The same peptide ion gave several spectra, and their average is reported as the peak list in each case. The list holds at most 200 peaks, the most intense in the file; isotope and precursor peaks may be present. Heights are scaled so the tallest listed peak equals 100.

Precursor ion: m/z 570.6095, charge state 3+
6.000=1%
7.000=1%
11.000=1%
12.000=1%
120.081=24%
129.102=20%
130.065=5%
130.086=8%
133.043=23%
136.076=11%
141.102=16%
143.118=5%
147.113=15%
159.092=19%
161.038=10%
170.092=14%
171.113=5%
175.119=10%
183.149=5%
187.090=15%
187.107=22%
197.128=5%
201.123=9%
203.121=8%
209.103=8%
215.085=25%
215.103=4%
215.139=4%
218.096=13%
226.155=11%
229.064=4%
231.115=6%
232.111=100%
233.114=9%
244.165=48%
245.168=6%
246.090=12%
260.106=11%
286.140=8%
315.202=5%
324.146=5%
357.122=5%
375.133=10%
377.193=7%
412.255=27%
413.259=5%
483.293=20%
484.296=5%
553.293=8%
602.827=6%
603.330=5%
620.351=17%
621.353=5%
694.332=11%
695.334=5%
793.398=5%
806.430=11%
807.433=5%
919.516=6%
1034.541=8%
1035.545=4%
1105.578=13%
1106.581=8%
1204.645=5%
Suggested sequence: C[Carbamidomethyl]VN[Deamidated]MVADLWHAPAPK (0.99)
Formula: C76H116N20O21S2
Order not shown by the fragments: C1-V2
Peak identities: y1-H2O 129.102, y1-NH3 130.086, a1 133.043, internal VA-CO 143.118, y1 147.113, immonium W 159.092, internal VA 171.113, internal VN[Deamidated]-CO 187.107, internal MV-CO 203.121, internal HA 209.103, internal VN[Deamidated] 215.103, y2-H2O 226.155, internal MV 231.115, a2 232.111, a2 isotope 233.114, y2 244.165, y2 isotope 245.168, b2 260.106, internal VAD 286.140, y3 315.202, internal WH 324.146, b3-H2O 357.122, b3 375.133, internal HAPA 377.193, y4 412.255, y4 isotope 413.259, y5 483.293, y5 isotope 484.296, y10++ 553.293, y11++ 602.827, y11++ isotope 603.330, y6 620.351, y6 isotope 621.353, y7 806.430, y7 isotope 807.433, y8 919.516, y9 1034.541, y9 isotope 1035.545, y10 1105.578, y10 isotope 1106.581, y11 1204.645

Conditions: Sample: Escherichia coli. Method used for fragmentation: HCD.